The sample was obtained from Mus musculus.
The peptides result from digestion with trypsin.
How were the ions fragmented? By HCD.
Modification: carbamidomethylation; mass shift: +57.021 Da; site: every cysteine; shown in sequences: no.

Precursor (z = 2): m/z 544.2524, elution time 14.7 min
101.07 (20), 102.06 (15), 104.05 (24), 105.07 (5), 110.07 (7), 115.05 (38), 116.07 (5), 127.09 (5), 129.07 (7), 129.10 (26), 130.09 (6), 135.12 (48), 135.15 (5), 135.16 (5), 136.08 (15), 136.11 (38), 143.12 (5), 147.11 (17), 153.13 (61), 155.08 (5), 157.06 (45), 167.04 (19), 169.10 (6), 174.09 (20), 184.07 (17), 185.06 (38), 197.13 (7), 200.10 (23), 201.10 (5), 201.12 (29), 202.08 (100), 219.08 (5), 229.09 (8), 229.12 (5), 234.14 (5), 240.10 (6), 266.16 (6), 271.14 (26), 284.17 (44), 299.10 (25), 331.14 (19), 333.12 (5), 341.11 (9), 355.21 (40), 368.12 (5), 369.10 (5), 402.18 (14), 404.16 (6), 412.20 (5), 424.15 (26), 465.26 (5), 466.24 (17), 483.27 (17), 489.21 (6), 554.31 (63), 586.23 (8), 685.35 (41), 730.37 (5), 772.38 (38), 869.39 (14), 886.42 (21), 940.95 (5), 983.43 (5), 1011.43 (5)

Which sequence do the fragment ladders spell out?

The precursor has m/z 544.2524 and charge 2+, which gives a neutral mass of 1086.490 Da.

y series, reading in from the C-terminus, initial value water plus a proton (19.018):
y1 153.13: +134.11 = K(+6.02)
y2 284.17: +131.04 = M
y3 355.21: +71.04 = A
y4 483.27: +128.06 = Q
y5 554.31: +71.04 = A
y6 685.35: +131.04 = M
y7 772.38: +87.03 = S
y8 886.42: +114.04 = N
The last y ion falls 201.08 short of MH+, which corresponds to perhaps N + S (order unknown)

From these steps alone: (201.08 Da)NSMAQAMK(+6).

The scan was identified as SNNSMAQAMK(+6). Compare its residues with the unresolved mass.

- SN: calculated 201.075, observed 201.08
The peptide's calculated mass is 1086.489 Da.

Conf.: 0.99
Explained peaks: 101.07 [imm(Q)], 104.05 [imm(M)], 135.12 [y1-H2O], 136.11 [y1-NH3], 153.13 [y1], 174.09 [a2], 184.07 [b2-H2O], 185.06 [b2-NH3], 200.10 [int(AQ)], 201.10 [int(NN-CO)], 202.08 [b2], 219.08 [int(SM)], 229.09 [int(NN)], 266.16 [y2-H2O], 271.14 [int(AQA)], 284.17 [y2], 299.10 [b3-NH3], 331.14 [int(MAQ)], 333.12 [int(NSM)], 355.21 [y3], 402.18 [int(MAQA)], 404.16 [int(NSMA)], 465.26 [y4-H2O], 466.24 [y4-NH3], 483.27 [y4], 554.31 [y5], 685.35 [y6], 772.38 [y7], 869.39 [y8-NH3], 886.42 [y8], 983.43 [y9-NH3]